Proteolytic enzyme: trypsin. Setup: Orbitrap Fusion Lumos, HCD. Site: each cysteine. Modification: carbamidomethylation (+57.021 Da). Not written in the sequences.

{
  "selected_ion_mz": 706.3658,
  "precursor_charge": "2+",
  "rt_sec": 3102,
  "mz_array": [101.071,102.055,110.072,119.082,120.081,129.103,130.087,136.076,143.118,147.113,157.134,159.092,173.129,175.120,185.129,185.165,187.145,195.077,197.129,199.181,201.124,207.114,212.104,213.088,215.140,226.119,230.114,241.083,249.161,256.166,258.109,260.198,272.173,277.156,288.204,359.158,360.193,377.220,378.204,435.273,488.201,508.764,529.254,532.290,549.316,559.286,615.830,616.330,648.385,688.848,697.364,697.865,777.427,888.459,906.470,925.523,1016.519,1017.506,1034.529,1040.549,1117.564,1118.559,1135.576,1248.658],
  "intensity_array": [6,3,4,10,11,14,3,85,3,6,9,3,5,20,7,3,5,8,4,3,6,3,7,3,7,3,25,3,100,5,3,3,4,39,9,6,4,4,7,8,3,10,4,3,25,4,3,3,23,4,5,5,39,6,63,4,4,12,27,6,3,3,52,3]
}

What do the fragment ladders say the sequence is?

Neutral mass 1410.717 Da (precursor m/z 706.3658, 2+).

Take water plus a proton (19.018) as the start and read the y series from the C-terminus:
y1 175.120: +156.102 = R
y2 288.204: +113.084 = L/I
y3 435.273: +147.069 = F
y4 549.316: +114.043 = N
y5 648.385: +99.069 = V
y6 777.427: +129.042 = E
y7 906.470: +129.043 = E
y8 1034.529: +128.059 = Q
y9 1135.576: +101.047 = T
y10 1248.658: +113.082 = L/I
From the final y ion to the whole peptide (MH+): 163.07 = Y

b ions, from the N-terminus, starting at a proton (1.007):
b2 277.156: +276.149 = possibly L/I + Y (order not shown)
b3 378.204: +101.048 = T

It matches YLTQEEVNFLR, which is 1410.714 Da by calculation. The masses do not tell L from I, so that choice is not read from the ladders.

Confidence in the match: 99%
Identified fragments: {"249.16": "a2", "136.08": "Y immonium", "906.47": "y7", "1135.58": "y9", "777.43": "y6", "277.16": "b2", "1034.53": "y8", "230.11": "TQ internal", "549.32": "y4", "648.39": "y5", "175.12": "y1", "1017.51": "y8-NH3", "120.08": "F immonium", "508.76": "y8-H2O++", "288.20": "y2", "435.27": "y3", "378.20": "b3", "215.14": "LT internal", "212.10": "TQ-H2O internal", "359.16": "TQE internal", "101.07": "Q immonium", "888.46": "y7-H2O", "187.15": "LT-CO internal", "697.87": "p-H2O++ iso1", "697.36": "p-H2O++", "360.19": "b3-H2O", "197.13": "LT-H2O internal", "559.29": "y9-H2O++", "1016.52": "y8-H2O", "1118.56": "y9-NH3", "258.11": "QE internal", "488.20": "TQEE internal", "616.33": "y10-H2O++ iso1", "102.06": "E immonium", "615.83": "y10-H2O++", "532.29": "y4-NH3", "1248.66": "y10", "1117.56": "y9-H2O"}